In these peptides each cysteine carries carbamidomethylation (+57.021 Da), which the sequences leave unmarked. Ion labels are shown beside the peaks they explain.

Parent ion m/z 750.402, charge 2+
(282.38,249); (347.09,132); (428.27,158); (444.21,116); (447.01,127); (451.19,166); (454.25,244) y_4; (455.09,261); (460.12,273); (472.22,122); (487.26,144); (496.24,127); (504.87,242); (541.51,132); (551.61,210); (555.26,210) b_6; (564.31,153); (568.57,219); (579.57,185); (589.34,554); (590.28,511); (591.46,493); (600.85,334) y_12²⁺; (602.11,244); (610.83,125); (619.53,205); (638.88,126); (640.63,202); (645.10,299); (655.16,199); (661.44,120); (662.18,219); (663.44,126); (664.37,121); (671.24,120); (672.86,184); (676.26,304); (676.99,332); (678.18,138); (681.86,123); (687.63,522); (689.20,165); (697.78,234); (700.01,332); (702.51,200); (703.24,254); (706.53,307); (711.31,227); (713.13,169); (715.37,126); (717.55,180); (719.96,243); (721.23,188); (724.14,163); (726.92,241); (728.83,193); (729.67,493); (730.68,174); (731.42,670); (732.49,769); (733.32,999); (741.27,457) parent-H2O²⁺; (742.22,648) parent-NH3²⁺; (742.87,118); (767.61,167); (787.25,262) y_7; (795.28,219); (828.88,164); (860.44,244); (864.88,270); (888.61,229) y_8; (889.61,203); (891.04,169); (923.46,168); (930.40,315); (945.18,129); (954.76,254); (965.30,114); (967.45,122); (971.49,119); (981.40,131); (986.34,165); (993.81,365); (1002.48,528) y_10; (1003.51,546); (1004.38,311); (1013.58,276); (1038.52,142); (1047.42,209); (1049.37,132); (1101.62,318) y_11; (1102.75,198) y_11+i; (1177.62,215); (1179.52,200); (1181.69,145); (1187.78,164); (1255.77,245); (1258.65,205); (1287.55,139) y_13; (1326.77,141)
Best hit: VLSVVGGTGEFAHAR
Probability correct: 0.99
Modifications: none
Theoretical neutral mass: 1498.7892 Da
Matched intensity: 15%
Bond coverage: 8 of 14
Protein: Dirigent protein (KP509_36G037800, A0A8T2QB52)
Species: Ceratopteris richardii
Measured neutral mass: 1498.789 Da

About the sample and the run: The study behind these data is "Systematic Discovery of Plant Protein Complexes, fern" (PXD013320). The sample is from Ceratopteris richardii. The proteins were cleaved with trypsin. Analysis was carried out on Orbitrap Fusion. Fragment masses are of low resolution, good to about 0.5 m/z.